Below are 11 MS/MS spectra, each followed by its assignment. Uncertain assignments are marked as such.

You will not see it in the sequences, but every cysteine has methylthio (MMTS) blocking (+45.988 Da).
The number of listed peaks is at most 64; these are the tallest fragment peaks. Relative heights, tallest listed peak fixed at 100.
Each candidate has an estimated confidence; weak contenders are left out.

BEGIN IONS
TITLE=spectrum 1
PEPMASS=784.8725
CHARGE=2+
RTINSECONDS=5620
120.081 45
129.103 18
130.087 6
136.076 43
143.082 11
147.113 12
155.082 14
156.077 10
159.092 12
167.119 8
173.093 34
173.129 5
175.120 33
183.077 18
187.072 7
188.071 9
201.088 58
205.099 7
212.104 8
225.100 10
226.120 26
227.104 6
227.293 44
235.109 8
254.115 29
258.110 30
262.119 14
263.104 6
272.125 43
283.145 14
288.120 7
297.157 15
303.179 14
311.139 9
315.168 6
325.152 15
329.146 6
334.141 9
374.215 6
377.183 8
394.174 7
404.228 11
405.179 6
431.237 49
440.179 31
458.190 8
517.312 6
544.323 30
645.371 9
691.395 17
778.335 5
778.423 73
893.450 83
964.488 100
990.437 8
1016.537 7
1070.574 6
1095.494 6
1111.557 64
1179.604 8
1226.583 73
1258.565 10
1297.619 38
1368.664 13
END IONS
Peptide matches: no confident match

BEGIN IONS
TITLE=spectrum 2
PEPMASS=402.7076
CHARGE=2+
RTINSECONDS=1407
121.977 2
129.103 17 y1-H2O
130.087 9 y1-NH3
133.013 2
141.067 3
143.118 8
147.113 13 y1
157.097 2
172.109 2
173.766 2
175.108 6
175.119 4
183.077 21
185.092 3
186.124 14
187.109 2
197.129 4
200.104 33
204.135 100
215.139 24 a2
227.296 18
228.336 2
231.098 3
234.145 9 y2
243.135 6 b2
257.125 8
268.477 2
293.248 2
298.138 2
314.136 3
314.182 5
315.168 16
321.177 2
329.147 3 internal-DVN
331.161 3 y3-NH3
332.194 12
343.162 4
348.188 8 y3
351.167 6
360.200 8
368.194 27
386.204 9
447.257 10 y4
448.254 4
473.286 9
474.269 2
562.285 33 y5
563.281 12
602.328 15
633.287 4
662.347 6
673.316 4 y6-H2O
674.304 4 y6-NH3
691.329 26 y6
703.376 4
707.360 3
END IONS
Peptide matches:
1. LEDVNSK [high]

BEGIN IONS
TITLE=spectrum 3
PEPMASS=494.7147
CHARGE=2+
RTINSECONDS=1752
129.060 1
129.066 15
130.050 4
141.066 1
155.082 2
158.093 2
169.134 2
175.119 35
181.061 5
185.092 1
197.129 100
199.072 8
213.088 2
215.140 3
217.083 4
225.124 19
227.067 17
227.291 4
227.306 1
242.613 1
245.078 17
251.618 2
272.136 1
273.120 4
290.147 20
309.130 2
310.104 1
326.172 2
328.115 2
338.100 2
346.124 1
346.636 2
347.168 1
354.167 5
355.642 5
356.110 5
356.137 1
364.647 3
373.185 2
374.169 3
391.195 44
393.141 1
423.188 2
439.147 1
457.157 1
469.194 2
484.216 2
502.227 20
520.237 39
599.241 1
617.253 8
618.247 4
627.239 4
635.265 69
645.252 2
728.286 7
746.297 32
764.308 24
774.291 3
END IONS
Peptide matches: unidentified

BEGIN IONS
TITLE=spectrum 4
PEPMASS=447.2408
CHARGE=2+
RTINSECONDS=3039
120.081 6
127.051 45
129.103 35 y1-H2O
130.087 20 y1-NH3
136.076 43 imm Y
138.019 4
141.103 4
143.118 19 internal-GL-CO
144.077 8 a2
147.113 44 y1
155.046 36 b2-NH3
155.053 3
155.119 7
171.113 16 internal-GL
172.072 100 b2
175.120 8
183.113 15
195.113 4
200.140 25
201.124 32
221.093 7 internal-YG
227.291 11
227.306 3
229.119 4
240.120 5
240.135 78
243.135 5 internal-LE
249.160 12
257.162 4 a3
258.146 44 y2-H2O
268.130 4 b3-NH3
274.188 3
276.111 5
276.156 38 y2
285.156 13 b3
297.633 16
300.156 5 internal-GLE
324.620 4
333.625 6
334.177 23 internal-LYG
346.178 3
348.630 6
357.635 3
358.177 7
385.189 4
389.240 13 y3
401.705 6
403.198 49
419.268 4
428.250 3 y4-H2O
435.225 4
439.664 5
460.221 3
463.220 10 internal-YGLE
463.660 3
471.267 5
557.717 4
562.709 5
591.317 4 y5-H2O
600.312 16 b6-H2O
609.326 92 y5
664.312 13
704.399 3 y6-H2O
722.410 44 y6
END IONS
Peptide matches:
1. GNLYGLEK [fairly high]

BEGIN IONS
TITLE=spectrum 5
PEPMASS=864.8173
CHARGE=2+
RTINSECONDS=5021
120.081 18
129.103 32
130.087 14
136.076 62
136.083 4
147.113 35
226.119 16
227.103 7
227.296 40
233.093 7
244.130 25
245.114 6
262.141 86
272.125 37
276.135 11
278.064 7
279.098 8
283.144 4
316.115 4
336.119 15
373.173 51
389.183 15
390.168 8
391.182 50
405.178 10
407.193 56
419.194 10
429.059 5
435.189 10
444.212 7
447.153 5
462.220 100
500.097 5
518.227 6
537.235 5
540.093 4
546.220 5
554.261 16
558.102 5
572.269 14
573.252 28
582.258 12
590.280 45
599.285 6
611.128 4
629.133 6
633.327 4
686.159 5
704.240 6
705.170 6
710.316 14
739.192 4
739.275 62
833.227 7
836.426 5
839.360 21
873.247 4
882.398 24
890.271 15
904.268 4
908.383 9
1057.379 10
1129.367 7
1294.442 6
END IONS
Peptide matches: not identified

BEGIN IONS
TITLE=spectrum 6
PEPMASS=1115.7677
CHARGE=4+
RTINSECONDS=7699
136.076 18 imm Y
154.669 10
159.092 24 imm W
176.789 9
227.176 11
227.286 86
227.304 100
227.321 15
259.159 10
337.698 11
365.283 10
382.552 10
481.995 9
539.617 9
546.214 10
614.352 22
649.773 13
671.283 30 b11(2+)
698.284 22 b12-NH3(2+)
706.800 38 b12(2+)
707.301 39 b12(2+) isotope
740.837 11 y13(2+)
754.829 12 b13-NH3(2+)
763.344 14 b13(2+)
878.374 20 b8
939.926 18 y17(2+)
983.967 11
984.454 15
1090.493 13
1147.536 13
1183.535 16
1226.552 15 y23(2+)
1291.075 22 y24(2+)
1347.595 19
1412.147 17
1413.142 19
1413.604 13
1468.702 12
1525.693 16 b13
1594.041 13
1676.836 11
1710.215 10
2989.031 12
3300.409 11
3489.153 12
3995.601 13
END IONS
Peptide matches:
1. NPDDHDALYNWALILQESADNVSPDSVSPSKDDLLEEACK [low]

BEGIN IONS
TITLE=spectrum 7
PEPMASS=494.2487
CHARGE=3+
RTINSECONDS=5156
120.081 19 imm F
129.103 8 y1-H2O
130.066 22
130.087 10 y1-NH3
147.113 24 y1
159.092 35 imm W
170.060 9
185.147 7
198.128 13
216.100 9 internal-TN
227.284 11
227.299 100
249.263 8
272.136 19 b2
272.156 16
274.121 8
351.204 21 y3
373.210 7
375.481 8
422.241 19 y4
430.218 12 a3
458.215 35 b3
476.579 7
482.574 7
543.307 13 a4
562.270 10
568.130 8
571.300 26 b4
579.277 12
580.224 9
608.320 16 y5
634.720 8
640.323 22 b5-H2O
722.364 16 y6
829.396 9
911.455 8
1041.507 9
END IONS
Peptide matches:
1. RDWLSTNWAGFK [high]

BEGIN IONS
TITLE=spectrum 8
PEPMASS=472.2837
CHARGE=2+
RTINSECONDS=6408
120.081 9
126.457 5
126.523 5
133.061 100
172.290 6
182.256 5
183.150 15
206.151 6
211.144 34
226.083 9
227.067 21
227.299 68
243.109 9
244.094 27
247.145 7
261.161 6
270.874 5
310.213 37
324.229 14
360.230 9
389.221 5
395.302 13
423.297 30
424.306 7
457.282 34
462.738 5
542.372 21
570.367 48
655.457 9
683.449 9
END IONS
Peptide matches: no reliable match

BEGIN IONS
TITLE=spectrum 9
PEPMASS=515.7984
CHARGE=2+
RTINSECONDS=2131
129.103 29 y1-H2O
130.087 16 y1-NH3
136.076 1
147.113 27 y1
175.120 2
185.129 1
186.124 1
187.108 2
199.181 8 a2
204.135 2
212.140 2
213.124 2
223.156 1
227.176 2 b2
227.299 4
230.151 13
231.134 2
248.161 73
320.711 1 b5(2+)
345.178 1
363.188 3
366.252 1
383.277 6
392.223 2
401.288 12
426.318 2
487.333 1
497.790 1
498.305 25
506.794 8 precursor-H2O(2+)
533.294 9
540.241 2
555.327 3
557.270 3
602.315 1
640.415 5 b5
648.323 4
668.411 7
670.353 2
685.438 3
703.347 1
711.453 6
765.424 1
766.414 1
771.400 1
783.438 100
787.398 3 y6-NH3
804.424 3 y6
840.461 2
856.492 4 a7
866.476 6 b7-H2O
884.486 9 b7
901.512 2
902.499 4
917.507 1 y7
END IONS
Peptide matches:
1. LLKEREDK [very low]
2. KQLQTPSTK [very low]
The evidence is split between these peptides.

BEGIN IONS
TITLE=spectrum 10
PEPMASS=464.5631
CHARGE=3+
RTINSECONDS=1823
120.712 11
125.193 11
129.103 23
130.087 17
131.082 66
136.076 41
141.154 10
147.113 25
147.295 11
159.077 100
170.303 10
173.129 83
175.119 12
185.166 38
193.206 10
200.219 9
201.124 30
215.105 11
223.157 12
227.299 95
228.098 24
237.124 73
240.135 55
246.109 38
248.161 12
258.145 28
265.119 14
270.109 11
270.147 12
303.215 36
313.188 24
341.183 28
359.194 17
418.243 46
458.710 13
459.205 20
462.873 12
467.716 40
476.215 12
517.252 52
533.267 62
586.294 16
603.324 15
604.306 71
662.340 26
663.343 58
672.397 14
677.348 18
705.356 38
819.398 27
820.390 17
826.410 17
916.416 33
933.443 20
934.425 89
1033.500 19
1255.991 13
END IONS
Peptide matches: none found

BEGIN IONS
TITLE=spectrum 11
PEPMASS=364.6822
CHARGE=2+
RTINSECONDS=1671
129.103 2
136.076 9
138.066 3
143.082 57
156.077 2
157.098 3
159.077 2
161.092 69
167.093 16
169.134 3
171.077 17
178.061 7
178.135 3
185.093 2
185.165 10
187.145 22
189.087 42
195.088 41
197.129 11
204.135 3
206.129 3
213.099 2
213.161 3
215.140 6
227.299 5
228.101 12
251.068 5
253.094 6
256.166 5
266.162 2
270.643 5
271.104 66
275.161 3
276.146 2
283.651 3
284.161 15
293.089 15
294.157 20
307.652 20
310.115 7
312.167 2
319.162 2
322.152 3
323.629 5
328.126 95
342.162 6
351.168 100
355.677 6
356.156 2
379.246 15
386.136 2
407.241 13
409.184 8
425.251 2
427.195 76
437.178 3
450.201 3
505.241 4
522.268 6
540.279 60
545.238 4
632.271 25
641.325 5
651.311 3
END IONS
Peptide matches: no confident match

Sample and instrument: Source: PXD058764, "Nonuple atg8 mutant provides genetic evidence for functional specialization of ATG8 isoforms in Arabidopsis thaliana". Taxon: Arabidopsis thaliana. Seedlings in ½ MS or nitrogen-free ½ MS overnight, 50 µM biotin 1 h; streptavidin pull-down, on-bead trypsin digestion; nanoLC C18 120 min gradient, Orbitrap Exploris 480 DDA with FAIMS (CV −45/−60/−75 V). Sample conditions: strain: Col-0; material: seedlings, 7-day-old; extract: streptavidin pull-down of biotinylated proteins, on-bead trypsin digest. Cleavage enzyme: trypsin. Acquisition: HCD on Orbitrap Exploris 480.